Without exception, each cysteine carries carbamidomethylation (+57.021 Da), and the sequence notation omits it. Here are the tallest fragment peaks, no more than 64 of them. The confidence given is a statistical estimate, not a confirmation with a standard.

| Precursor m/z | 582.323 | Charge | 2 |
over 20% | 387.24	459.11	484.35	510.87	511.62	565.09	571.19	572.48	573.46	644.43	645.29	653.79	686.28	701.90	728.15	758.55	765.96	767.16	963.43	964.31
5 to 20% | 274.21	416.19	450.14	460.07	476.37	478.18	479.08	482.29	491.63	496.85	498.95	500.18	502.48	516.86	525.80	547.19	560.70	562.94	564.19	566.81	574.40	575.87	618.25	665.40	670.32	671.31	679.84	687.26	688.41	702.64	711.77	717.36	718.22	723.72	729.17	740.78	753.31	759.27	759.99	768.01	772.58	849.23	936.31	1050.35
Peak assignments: 274.21 y2, 387.24 y3, 500.18 y4, 571.19 y5, 686.28 y6, 849.23 y7, 963.43 y8, 1050.35 y9, 525.80 y9^2, 478.18 b4, 759.27 b7-H2O, 450.14 a4, 482.29 y4-H2O or y8^2, 573.46 parent-H2O^2, 687.26 y6 isotope
Proposed peptide: ISNYDALIVR
Match probability: 0.99
Elemental formula: C52H86N14O16; Monoisotopic mass: 1162.6346 Da; Bond coverage: 8 of 9; Precursor neutral mass: 1162.631 Da

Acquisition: Cleaved with trypsin. Precursor fragmentation: CID. Fragment masses are of low resolution, good to about 0.5 m/z.